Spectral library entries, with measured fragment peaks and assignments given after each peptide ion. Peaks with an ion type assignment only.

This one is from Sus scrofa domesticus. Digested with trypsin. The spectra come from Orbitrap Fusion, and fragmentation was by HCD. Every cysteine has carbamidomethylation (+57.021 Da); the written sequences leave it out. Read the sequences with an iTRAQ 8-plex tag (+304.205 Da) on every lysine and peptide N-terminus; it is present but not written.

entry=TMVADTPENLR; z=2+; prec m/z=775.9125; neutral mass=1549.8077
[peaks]
[175.119, 679] y1; [402.245, 257] y3; [406.256, 334] b1; [537.293, 283] b2; [628.346, 228] y5; [729.391, 999] y6; [822.424, 260] b5; [915.456, 370] y8
[1145.557, 239] y10; [1246.611, 753] b9-NH3
END
Certainty: 0.99

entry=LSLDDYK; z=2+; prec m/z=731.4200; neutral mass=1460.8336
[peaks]
[136.076, 299] imm(Y); [390.298, 179] a1; [418.292, 999] b1; [451.314, 723] y1; [487.313, 176] b2-H2O; [505.327, 305] b2; [614.378, 433] y2; [729.407, 191] y3
[733.440, 268] b4; [830.449, 213] b5-H2O; [848.463, 507] b5; [1044.539, 221] y6
END
Certainty: 0.98